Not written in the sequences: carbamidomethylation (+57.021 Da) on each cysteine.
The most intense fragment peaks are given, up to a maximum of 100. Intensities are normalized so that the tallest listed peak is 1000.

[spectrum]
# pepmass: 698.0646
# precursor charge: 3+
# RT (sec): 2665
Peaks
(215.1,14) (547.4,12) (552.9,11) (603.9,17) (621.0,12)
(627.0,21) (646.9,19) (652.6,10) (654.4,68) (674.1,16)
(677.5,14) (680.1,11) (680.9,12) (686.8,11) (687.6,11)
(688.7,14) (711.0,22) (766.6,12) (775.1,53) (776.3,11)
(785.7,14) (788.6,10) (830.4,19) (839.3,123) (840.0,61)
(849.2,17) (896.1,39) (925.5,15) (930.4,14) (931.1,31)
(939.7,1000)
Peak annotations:
711.0  y13++
775.1  y14++ +Q
839.3  y15++ +E
896.1  y16++ +I
939.7  y17++ +S
627.0  y17+++
Likeliest peptide: TISIEQLTNGVVSKVYNVK 0.90
Modifications: none | Elemental formula: C93H158N24O30 | Calculated mass: 2091.1576 Da | Error: +6.9 ppm | Cleavages seen: 5 of 18 | Source protein: Branched-chain amino acid ABC transporter,substrate binding protein (livA, F9USB7) | Taxon: Lactiplantibacillus plantarum | Stretches of unproven order: T1-I2, L7-K19

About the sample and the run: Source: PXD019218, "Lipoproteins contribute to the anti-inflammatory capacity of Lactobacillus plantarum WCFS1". The sample was sourced from Lactiplantibacillus plantarum WCFS1. Recorded for this sample: strain: WCFS1; material: culture supernatant proteins; medium: chemically defined medium; extract: TCA precipitation, SDS-PAGE gel slices; genotype: lgt deletion mutant; fraction: gel slice 5. Enzymatic digestion was performed using trypsin. Tandem mass spectra were obtained on LTQ Orbitrap by means of CID fragmentation. MS2 resolution: low (0.5 m/z tolerance).